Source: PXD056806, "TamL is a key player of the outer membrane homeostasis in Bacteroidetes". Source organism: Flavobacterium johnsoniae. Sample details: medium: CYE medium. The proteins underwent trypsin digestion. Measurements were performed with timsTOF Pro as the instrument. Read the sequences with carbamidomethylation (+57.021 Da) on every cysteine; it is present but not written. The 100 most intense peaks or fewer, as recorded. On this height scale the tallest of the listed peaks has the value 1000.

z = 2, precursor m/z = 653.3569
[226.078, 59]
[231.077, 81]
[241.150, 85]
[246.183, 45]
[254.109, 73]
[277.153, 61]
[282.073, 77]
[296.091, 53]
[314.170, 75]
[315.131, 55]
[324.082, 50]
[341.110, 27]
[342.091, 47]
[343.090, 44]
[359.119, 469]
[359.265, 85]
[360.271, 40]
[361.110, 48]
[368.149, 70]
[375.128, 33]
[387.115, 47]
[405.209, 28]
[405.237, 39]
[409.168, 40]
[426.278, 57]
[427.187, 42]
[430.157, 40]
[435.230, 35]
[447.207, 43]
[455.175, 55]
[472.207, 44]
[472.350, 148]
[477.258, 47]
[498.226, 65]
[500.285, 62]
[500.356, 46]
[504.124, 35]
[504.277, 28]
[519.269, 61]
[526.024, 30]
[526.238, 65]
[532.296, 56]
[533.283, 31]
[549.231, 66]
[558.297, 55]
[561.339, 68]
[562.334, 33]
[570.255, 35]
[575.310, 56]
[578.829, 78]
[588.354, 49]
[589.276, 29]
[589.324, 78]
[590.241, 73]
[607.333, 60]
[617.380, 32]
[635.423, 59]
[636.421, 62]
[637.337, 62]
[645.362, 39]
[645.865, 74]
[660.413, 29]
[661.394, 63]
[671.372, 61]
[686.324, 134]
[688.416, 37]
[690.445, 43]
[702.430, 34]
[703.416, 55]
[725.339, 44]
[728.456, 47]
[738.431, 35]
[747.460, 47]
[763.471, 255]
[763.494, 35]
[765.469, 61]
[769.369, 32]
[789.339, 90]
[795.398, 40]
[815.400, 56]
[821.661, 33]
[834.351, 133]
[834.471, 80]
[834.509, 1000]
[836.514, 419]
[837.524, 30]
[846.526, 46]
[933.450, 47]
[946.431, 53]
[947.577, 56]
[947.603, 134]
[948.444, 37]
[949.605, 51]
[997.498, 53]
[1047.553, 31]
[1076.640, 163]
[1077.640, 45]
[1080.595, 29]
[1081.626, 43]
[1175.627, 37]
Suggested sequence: DNEIAQYILVK, probability 99%
Mods: none; Theoretical neutral mass: 1304.6976 Da; Mass error: +1.2 ppm; Protein: Cytochrome P450 (SAMN05444388_101272, A0A1M5G6D7); Species: Flavobacterium johnsoniae
Peak identities:
ion	m/z
y2	246.18
int(EIA)	314.17
b3-H2O	341.11
b3-NH3	342.09
b3	359.12
y3	359.27
y3 M+1	360.27
b4-NH3	455.18
b4	472.21
y4	472.35
y5	635.42
y6	763.47
b7	834.35
y7	834.51
y8	947.60
y9	1076.64
y9 M+1	1077.64